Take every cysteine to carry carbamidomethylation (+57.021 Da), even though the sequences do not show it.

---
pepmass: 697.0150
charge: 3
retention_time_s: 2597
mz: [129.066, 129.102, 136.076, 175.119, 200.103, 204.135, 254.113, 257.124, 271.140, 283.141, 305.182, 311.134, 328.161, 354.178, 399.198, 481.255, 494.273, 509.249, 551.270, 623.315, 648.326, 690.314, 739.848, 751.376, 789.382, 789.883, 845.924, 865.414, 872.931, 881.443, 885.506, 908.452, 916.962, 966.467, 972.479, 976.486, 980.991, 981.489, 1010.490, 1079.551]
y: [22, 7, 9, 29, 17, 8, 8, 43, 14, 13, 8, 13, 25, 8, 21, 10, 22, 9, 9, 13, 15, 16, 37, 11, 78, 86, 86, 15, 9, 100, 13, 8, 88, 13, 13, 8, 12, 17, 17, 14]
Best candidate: GAQAAIVVYDITNQETFAR + a sodium ion in place of a proton (+21.982 Da) (site open)
Estimated confidence: 90%
Close rivals: none found
Protein's organism: Homo sapiens; Measured neutral mass: 2088.023 Da
Interpreted peaks:
| m/z | ion |
|---|---|
| 129.066 | b2 |
| 136.076 | immonium Y |
| 175.119 | y1 |
| 200.103 | int. AQ |
| 257.124 | b3 |
| 271.140 | int. AQA |
| 311.134 | b4-17 |
| 328.161 | b4 |
| 399.198 | b5 |
| 494.273 | y4 |
| 623.315 | y5 |
| 690.314 | y11^2+ |
| 739.848 | y12^2+ |
| 751.376 | y6 |
| 789.382 | y13^2+ |
| 789.883 | y13^2+ iso1 |
| 845.924 | y14^2+ |
| 865.414 | y7 |
| 872.931 | y15-17^2+ |
| 881.443 | y15^2+ |
| 908.452 | y16-17^2+ |
| 916.962 | y16^2+ |
| 966.467 | y8 |
| 972.479 | y17-17^2+ |
| 980.991 | y17^2+ |
| 981.489 | y17^2+ iso1 |
| 1010.490 | b10 |
| 1079.551 | y9 |

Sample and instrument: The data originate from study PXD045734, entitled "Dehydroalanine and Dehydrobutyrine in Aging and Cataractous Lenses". The sample was sourced from Homo sapiens. The sample: material: lens fiber cells; extract: urea-insoluble fraction. Digestion protease: trypsin. How were the spectra acquired? On Q Exactive, using HCD.